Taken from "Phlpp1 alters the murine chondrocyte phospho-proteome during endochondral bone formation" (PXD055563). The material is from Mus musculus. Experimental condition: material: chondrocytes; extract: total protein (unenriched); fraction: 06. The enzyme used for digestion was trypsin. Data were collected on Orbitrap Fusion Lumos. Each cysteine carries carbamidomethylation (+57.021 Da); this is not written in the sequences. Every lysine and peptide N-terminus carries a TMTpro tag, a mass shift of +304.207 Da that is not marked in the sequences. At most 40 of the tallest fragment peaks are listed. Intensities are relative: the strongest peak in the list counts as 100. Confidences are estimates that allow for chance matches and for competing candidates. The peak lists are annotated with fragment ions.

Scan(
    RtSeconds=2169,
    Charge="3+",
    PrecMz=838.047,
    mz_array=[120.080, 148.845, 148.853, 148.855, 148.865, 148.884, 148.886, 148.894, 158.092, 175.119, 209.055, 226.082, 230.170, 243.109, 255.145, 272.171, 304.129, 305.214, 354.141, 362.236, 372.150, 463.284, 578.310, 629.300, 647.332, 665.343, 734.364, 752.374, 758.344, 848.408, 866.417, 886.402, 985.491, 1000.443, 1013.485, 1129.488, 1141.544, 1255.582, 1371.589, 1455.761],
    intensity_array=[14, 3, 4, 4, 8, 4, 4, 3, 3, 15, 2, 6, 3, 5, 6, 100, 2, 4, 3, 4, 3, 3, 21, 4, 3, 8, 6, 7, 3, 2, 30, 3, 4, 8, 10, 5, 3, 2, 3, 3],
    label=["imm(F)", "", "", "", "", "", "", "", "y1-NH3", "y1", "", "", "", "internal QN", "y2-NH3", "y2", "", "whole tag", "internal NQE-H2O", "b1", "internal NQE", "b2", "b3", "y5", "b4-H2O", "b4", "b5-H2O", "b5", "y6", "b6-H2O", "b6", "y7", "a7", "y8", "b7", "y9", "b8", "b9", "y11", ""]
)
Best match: GTDSSNFQNQENQENQDPR
Confidence: 0.99
Next best: none close
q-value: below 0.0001; Measured neutral mass: 2511.119 Da; Residues whose order the peaks leave open: N15-D17